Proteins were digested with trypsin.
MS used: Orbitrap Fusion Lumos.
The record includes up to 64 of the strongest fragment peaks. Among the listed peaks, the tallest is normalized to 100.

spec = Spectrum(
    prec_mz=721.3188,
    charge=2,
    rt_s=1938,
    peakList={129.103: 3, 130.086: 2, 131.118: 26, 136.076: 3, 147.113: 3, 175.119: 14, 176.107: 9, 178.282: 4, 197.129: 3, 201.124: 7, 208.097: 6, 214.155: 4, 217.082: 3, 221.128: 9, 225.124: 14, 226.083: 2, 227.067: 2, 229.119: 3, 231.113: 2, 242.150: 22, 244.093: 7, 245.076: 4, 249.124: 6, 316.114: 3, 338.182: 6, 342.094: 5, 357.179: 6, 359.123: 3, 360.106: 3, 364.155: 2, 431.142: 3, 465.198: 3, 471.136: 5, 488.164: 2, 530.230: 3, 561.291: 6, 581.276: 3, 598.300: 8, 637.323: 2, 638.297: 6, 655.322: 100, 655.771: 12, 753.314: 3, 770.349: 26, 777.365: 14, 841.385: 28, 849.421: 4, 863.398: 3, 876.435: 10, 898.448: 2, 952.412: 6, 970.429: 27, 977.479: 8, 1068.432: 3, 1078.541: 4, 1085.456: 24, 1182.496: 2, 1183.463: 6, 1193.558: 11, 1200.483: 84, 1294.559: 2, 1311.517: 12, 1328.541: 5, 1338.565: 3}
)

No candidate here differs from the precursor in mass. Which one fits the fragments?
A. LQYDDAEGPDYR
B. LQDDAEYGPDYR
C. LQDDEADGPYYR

C
Matches among the b and y ions: 5 for A, 9 for B and 12 for C.

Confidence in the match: firm, 99%
Peak assignments: 655.322 = y5 | 1200.483 = y10 | 841.385 = y7 | 970.429 = y8 | 770.349 = y6 | 1085.456 = y9 | 242.150 = b2 | 175.119 = y1 | 225.124 = b2-NH3 | 655.771 = y11-H2O++ | 1311.517 = y11-NH3 | 598.300 = y4 | 244.093 = int QD | 338.182 = y2 | 638.297 = y5-NH3 | 357.179 = b3 | 1183.463 = y10-NH3 | 952.412 = y8-H2O | 342.094 = int DDE-H2O | 1328.541 = y11 | 245.076 = int DE | 214.155 = a2 | 136.076 = Y immonium | 359.123 = int QDD | 360.106 = int DDE | 581.276 = y4-NH3 | 316.114 = int DEA | 431.142 = int DDEA | 1068.432 = y9-NH3 | 217.082 = int DE-CO | 488.164 = int QDDE | 227.067 = int DE-H2O